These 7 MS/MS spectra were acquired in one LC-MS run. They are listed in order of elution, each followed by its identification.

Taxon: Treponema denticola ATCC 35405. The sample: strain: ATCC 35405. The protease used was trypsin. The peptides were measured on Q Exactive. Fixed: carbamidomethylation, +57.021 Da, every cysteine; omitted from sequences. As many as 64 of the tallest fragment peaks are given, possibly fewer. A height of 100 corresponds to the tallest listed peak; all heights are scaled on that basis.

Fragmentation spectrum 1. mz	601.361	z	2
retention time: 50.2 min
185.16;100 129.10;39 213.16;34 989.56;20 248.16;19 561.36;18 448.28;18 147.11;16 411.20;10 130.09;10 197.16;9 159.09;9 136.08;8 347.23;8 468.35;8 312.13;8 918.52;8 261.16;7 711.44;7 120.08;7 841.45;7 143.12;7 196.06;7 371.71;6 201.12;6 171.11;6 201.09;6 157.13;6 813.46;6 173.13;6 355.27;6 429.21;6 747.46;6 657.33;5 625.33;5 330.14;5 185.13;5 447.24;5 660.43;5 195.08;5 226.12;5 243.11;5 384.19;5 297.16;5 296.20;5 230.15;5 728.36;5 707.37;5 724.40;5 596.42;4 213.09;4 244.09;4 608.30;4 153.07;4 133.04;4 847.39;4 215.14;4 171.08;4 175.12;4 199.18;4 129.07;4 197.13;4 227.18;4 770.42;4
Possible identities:
* IVAGNSVLTVTK [near certain]
Modifications: none | Theoretical neutral mass: 1200.7078 Da
Annotated peaks: 185.16 a2, 129.10 y1-H2O, 213.16 b2, 989.56 y10, 248.16 y2, 561.36 y5, 448.28 y4, 147.11 y1, 130.09 y1-NH3, 347.23 y3, 918.52 y9, 143.12 int(VA-CO), 201.12 int(TV), 171.11 int(VA), 173.13 int(TV-CO), 747.46 y7, 330.14 int(AGNS), 660.43 y6, 243.11 int(AGN), 230.15 y2-H2O, 215.14 int(LT), 129.07 int(AG), 197.13 int(LT-H2O)

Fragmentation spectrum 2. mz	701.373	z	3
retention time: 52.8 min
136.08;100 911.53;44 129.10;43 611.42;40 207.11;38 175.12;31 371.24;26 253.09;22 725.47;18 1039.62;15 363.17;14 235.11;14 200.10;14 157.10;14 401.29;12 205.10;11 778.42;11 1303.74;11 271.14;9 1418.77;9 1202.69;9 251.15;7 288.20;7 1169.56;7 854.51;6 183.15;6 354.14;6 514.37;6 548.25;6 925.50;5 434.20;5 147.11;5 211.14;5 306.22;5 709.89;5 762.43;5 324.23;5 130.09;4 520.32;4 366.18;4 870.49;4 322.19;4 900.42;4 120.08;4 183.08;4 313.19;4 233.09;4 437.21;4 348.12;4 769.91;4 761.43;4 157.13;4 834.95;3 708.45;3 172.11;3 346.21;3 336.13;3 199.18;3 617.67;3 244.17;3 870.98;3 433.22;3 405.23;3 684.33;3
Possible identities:
* YAQALHDTYKGENPILIR [near certain]
Modifications: none | Theoretical neutral mass: 2101.0956 Da
Annotated peaks: 136.08 imm Y, 911.53 y8, 611.42 y5, 207.11 a2, 175.12 y1, 253.09 int(HD), 725.47 y6, 1039.62 y9, 363.17 b3, 235.11 b2, 200.10 int(AQ), 401.29 y3, 778.42 y13++, 1303.74 y11, 271.14 int(AQA), 1418.77 y12, 1202.69 y10, 251.15 int(LH), 288.20 y2, 854.51 y7, 183.15 int(PI-CO), 354.14 int(HDT), 514.37 y4, 925.50 y16-H2O++, 434.20 b4, 211.14 int(PI), 306.22 y5++, 709.89 y12++, 324.23 int(PIL), 520.32 y9++, 366.18 int(LHD), 322.19 int(ALH), 900.42 b8, 313.19 int(QAL), 437.21 int(ALHD), 769.91 y13-NH3++, 834.95 y14++, 708.45 y6-NH3, 172.11 int(AQ-CO), 336.13 int(HDT-H2O)

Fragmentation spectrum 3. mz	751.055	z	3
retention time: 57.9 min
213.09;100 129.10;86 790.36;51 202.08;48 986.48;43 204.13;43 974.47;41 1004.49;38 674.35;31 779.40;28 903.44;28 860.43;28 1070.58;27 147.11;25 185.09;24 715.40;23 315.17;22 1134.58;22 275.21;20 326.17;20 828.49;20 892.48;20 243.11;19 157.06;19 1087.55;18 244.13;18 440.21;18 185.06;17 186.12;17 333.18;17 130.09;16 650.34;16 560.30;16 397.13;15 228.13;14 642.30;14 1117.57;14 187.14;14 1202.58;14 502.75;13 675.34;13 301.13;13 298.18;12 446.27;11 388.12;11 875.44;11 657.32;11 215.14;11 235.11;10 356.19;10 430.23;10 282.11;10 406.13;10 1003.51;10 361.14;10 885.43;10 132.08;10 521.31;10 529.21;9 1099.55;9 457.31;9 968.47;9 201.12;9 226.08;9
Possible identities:
* KDSVTGSDLTINQIEEM[+15.9949]VKK [near certain]
Modifications: oxidation on M17 | Theoretical neutral mass: 2250.1413 Da
Annotated peaks: 129.10 y1-H2O, 790.36 b8, 986.48 b10-H2O, 1004.49 b10, 779.40 y6, 903.44 b9, 1070.58 y9-CH4SO, 147.11 y1, 715.40 y6-CH4SO, 1134.58 y9, 275.21 y2, 828.49 y7-CH4SO, 892.48 y7, 244.13 b2, 130.09 y1-NH3, 1117.57 b11, 502.75 b10++, 388.12 int(EEM[+15.9949]-H2O), 657.32 b7-H2O, 356.19 int(INQ), 430.23 b4, 406.13 int(EEM[+15.9949]), 1003.51 y8-NH3, 361.14 int(TGSD), 885.43 b9-H2O, 521.31 y4, 1099.55 b11-H2O, 457.31 y4-CH4SO
Probable second peptide in the scan: SNPDINWNNLEGK [z=2] - 202.08 b2, 204.13 y2, 333.18 y3, 560.30 y5, 674.35 y6, 860.43 y7, 974.47 y8, 1087.55 y9, 1202.58 y10

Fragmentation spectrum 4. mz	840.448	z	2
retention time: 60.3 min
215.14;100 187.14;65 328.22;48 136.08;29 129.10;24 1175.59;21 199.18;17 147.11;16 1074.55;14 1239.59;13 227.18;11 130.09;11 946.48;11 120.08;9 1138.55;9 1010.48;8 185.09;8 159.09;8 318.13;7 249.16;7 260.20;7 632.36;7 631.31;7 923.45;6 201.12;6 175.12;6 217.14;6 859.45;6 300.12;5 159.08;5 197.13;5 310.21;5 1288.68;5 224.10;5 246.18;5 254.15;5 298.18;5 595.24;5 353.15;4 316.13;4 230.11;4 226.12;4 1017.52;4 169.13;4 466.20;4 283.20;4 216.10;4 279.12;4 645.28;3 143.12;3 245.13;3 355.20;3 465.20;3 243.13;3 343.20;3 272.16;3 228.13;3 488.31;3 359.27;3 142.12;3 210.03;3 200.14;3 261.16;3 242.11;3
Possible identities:
* TILITGASGSM[+15.9949]GSEVLK [near certain]
Modifications: oxidation on M11 | Theoretical neutral mass: 1678.8811 Da
Annotated peaks: 215.14 b2, 187.14 a2, 328.22 b3, 129.10 y1-H2O, 1175.59 y13-CH4SO, 199.18 int(IL-CO), 147.11 y1, 1074.55 y12-CH4SO, 1239.59 y13, 227.18 int(IL), 130.09 y1-NH3, 946.48 y10-CH4SO, 1138.55 y12, 1010.48 y10, 260.20 y2, 632.36 y6, 923.45 y9, 859.45 y9-CH4SO, 159.08 int(TG), 197.13 b2-H2O, 310.21 b3-H2O, 1288.68 y14-CH4SO, 254.15 int(ITG-H2O), 230.11 int(TGA), 1017.52 y11-CH4SO, 216.10 int(GAS), 343.20 int(ITGA), 272.16 int(ITG), 488.31 y4, 359.27 y3

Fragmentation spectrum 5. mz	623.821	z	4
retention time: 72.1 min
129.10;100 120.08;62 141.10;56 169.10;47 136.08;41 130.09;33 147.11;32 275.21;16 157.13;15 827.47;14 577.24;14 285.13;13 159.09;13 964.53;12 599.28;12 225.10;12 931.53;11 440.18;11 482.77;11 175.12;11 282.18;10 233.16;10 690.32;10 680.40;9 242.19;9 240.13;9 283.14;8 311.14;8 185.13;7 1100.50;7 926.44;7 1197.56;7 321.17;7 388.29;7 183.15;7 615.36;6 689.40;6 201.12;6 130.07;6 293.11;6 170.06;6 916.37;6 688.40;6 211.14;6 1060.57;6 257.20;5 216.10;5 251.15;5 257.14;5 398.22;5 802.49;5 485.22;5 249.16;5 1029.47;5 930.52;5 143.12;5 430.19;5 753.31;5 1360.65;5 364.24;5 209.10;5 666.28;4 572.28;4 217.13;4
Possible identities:
* APALYSHADNLDFIHFYEIKK [very likely]
Modifications: none | Theoretical neutral mass: 2491.2536 Da
Annotated peaks: 129.10 y1-H2O, 120.08 imm F, 141.10 a2, 169.10 b2, 136.08 imm Y, 130.09 y1-NH3, 147.11 y1, 275.21 y2, 157.13 int(AL-CO), 827.47 y6, 577.24 int(HFYE), 285.13 int(HF), 964.53 y7, 225.10 int(SH), 440.18 int(FYE), 482.77 y7++, 282.18 int(PAL), 680.40 y5, 242.19 int(IK), 240.13 b3, 283.14 int(FY-CO), 311.14 int(FY), 185.13 int(AL), 926.44 b9, 388.29 y3, 293.11 int(YE), 1060.57 y8-NH3, 257.20 y2-H2O, 251.15 int(IH), 257.14 int(HF-CO), 398.22 int(FIH), 209.10 int(HA)

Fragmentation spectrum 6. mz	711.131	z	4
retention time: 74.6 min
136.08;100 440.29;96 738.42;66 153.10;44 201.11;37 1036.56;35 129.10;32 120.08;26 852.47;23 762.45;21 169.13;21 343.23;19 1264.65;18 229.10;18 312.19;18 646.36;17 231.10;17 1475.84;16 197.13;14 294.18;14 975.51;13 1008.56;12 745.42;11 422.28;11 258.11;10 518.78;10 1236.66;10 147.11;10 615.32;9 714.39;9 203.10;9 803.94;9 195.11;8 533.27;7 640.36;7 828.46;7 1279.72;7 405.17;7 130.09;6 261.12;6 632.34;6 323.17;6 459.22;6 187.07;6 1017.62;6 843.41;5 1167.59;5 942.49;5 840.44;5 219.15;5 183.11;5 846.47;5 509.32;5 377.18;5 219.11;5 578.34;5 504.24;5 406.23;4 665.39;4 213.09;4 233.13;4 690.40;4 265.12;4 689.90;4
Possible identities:
* IKGEAFVTEYPMPVFDRVPPQPPVK [near certain]
Modifications: none | Theoretical neutral mass: 2840.4935 Da
Annotated peaks: 136.08 imm Y, 440.29 y4, 738.42 y13++, 201.11 int(PM-CO), 129.10 y1-H2O, 120.08 imm F, 852.47 y15++, 762.45 y7, 169.13 int(PV-CO), 343.23 y3, 229.10 int(PM), 646.36 b6, 231.10 int(TE), 1475.84 y13, 197.13 int(PV), 294.18 int(VPP), 975.51 b9, 745.42 b7, 422.28 y4-H2O, 258.11 int(GEA), 147.11 y1, 615.32 int(PVFDR), 714.39 int(PVFDRV), 203.10 int(TE-CO), 803.94 y14++, 195.11 int(PP), 640.36 y11++, 828.46 b8-H2O, 1279.72 y11, 405.17 int(GEAF), 130.09 y1-NH3, 261.12 int(YP), 323.17 int(PPQ), 459.22 int(PVFD), 187.07 int(GE), 1017.62 y9, 846.47 b8, 509.32 y9++, 219.11 int(AF), 665.39 y6, 213.09 int(TE-H2O), 233.13 int(YP-CO), 690.40 y12++ M+1, 689.90 y12++

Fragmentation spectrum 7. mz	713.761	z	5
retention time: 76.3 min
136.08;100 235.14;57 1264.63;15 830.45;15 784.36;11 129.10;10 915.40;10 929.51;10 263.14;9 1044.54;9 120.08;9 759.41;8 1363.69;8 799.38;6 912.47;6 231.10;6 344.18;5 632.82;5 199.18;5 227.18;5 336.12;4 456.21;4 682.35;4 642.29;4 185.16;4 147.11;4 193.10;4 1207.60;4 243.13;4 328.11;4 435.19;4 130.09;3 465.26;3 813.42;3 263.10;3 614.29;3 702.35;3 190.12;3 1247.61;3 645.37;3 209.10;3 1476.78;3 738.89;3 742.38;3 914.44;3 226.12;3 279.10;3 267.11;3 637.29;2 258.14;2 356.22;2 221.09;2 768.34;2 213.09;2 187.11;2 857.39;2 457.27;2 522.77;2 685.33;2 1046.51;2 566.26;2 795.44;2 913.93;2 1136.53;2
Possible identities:
* YVFDIEHAAMPDDKTELIIVGYDVANNRVEK [very likely]
Modifications: none | Theoretical neutral mass: 3563.7606 Da
Annotated peaks: 136.08 imm Y, 235.14 a2, 1264.63 y11, 830.45 y7, 129.10 y1-H2O, 929.51 y8, 263.14 b2, 1044.54 y9, 120.08 imm F, 759.41 y6, 1363.69 y12, 231.10 int(TE), 344.18 int(TEL), 632.82 y11++, 199.18 int(LI-CO), 227.18 int(LI), 336.12 int(GYD), 456.21 int(PDDK), 682.35 y12++, 147.11 y1, 193.10 int(GY-CO), 1207.60 y10, 243.13 int(IE), 328.11 int(PDD), 435.19 int(VGYD), 130.09 y1-NH3, 465.26 y8++, 813.42 y7-NH3, 263.10 int(FD), 1247.61 y11-NH3, 645.37 y5, 209.10 int(HA), 1476.78 y13, 738.89 y13++, 742.38 y6-NH3, 279.10 int(YD), 267.11 int(EH), 258.14 y2-H2O, 356.22 int(ELI), 221.09 int(GY), 213.09 int(PD), 522.77 y9++, 795.44 y14++